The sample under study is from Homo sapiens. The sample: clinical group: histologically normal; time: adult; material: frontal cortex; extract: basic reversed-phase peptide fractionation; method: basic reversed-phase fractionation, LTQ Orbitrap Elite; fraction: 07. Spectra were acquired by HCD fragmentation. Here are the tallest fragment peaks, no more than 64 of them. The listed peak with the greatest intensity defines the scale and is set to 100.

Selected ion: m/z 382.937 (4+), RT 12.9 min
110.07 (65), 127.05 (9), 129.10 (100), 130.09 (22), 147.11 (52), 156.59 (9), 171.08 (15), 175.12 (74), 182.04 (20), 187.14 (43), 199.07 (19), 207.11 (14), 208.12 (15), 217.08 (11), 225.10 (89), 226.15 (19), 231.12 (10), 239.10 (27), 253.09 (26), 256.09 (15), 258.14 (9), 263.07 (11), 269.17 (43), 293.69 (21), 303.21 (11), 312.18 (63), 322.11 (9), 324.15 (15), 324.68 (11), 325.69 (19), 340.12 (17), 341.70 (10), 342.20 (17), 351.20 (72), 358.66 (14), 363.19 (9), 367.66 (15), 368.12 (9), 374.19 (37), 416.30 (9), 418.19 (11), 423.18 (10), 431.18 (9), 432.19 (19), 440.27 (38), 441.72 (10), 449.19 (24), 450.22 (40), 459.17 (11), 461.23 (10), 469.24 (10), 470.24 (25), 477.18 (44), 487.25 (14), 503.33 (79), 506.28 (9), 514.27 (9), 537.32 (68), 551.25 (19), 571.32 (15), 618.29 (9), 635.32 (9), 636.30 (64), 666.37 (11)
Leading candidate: HDSHLGSEEPKHR
How sure: secure
Formula: C63H97N23O22
Monoisotopic mass: 1527.7179 Da
Bonds covered: 11 of 12
From protein: Excitatory amino acid transporter 2 (SLC1A2, P43004)
Location: 19-31
Observed mass: 1527.719 Da
Fragment assignments: 175.12 y1, 312.18 y2, 156.59 y2^2, 440.27 y3, 537.32 y4, 269.17 y4^2, 666.37 y5, 441.72 y7^2, 470.24 y8^2, 253.09 b2, 127.05 b2^2, 340.12 b3, 477.18 b4, 239.10 b4^2, 324.15 b6^2, 367.66 b7^2, 432.19 b8^2, 324.68 y5-H2O^2, 461.23 y8-H2O^2, 322.11 b3-H2O, 459.17 b4-H2O, 358.66 b7-H2O^2, 423.18 b8-H2O^2, 225.10 a2, 449.19 a4, 199.07 int(SE-H2O), 217.08 int(SE), 226.15 int(PK), 258.14 int(LGS), 110.07 immonium H